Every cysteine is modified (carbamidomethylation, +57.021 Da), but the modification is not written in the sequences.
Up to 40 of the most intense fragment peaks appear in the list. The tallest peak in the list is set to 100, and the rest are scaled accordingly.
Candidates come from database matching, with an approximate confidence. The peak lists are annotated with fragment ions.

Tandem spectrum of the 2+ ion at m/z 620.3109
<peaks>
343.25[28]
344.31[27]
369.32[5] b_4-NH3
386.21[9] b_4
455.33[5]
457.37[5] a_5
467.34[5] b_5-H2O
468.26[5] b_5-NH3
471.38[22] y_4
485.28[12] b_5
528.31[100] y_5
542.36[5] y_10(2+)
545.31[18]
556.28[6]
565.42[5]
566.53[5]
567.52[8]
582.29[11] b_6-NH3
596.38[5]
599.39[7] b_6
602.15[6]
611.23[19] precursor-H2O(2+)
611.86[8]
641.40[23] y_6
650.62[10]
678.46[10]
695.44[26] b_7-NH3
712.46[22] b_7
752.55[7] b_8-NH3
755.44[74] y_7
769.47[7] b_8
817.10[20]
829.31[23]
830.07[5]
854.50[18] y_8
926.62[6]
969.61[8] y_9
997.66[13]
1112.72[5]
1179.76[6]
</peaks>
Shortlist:
1. VGNDVNIGPFAH	high, 99%
PTMs: none; Molecular formula: C55H82N16O17; Error: +2.3 ppm; Cleavages seen: 7 of 11; Precursor neutral mass: 1238.607 Da; Peptide ends: one end was not made by the enzyme

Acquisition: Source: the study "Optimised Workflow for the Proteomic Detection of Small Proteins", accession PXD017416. Material from Bacillus subtilis subsp. subtilis str. 168 was analysed. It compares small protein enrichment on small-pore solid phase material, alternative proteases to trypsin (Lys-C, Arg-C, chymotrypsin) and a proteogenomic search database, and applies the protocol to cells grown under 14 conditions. Experimental condition: strain: 168 trp+; material: cells; extract: trypsin digest; method: LTQ Orbitrap Elite, CID. Protease used: trypsin. MS/MS fragmentation: CID. MS2 resolution: low (0.5 m/z tolerance).